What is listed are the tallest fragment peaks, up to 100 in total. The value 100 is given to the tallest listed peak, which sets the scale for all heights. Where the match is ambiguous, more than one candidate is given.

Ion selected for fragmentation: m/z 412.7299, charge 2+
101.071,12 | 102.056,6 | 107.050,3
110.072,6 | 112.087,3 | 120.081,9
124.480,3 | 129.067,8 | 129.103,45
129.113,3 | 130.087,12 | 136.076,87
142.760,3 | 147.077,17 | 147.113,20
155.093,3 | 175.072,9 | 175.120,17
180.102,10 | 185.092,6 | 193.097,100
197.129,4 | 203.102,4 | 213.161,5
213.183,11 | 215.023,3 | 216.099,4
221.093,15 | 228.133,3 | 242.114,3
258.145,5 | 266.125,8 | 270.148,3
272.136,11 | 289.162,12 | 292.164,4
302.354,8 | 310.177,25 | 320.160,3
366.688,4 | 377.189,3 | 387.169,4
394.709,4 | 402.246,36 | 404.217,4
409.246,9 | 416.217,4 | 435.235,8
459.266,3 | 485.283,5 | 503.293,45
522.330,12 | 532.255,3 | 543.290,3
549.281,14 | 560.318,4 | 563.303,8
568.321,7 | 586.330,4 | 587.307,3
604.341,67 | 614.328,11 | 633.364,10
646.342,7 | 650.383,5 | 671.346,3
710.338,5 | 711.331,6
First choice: SSQLVYK
P(correct): 0.99
Modifications: none | Calculated monoisotopic mass: 823.4440 Da | Precursor error: +1.5 ppm | Explained intensity: 34% | Cleavages seen: 5 of 6 | Protein: Isoleucine--tRNA ligase, mitochondrial (ISM1, P48526) | Taxon: Saccharomyces cerevisiae | Order taken from the database: none
Peaks accounted for: 147.113 [y1], 310.177 [y2], 409.246 [y3], 522.330 [y4], 650.383 [y5], 175.072 [b2], 416.217 [b4], 129.103 [y1-H2O], 130.087 [y1-NH3], 292.164 [y2-H2O], 633.364 [y5-NH3], 147.077 [a2], 404.217 [p-NH3 2+], 101.071 [immonium Q], 136.076 [immonium Y]

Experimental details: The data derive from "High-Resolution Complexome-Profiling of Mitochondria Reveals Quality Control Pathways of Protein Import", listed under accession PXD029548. Sample source (organism): Saccharomyces cerevisiae. Protease: trypsin. Measurements were performed with Orbitrap Exploris 480 as the instrument.